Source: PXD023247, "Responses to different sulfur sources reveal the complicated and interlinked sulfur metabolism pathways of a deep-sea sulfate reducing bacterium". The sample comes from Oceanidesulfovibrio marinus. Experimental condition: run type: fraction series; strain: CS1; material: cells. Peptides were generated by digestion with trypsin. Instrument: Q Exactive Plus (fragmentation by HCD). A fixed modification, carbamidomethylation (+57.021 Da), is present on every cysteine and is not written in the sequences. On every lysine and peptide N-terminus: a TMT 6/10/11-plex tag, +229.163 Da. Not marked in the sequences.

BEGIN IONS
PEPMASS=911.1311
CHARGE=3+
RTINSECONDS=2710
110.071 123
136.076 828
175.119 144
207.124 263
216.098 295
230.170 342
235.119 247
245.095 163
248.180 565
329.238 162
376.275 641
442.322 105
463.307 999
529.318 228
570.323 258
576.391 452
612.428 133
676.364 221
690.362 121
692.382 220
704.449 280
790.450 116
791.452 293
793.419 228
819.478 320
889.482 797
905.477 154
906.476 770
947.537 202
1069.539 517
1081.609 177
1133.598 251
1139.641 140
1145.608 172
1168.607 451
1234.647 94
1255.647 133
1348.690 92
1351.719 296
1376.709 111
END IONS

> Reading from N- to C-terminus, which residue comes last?
Residue: lysine (K).

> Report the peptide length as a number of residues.
Its length is 20 residues.

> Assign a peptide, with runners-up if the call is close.
1. LADYVDYVSQNTGEQDQLSK: secure

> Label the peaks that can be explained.
imm. Y at 136.076; int SQ at 216.098; cleaved tag at 230.170; y1 at 376.275; y2 at 463.307; b3 at 529.318; y3 at 576.391; b4 at 692.382; y4 at 704.449; b5 at 791.452; y5 at 819.478; b6 at 906.476; y6 at 947.537; b7 at 1069.539; y8 at 1133.598; b8 at 1168.607; y9 at 1234.647; b9 at 1255.647; y10 at 1348.690

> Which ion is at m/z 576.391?
The peak at m/z 576.391 is assigned to y3, which represents the last 3 residues (LSK), charge 1+.